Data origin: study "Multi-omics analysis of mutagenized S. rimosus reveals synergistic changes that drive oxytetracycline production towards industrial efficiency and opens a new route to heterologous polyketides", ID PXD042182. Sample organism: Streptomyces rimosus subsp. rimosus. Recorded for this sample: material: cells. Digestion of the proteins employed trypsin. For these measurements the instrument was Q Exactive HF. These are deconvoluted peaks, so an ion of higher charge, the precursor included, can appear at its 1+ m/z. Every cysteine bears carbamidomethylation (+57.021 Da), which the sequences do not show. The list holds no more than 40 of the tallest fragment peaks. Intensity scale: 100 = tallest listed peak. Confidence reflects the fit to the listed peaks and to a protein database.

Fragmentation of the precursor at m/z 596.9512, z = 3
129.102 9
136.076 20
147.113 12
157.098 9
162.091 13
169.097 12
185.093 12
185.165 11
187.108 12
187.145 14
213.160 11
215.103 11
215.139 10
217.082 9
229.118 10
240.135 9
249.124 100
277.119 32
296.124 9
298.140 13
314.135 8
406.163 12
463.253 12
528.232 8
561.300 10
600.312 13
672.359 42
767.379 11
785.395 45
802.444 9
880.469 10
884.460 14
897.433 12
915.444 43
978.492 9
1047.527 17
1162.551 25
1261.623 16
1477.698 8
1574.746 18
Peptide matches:
#1 VDPSEVDYVNAHGSATK - 0.99
Calculated monoisotopic mass: 1787.8326 Da | Error: -0.5 ppm | Intensity explained: 40% | Bonds covered: 10 of 16 | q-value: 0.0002
Peak annotations: 129.102 [y1-H2O+], 136.076 [imm Y], 147.113 [y1+], 187.108 [a2+], 215.103 [b2+], 296.124 [int(PSE-H2O)], 314.135 [int(PSE)], 463.253 [y5+], 528.232 [b5+], 600.312 [y6+], 767.379 [y8-H2O+], 785.395 [y8+], 884.460 [y9+], 1047.527 [y10+], 1162.551 [y11+], 1261.623 [y12+], 1477.698 [y14+], 1574.746 [y15+]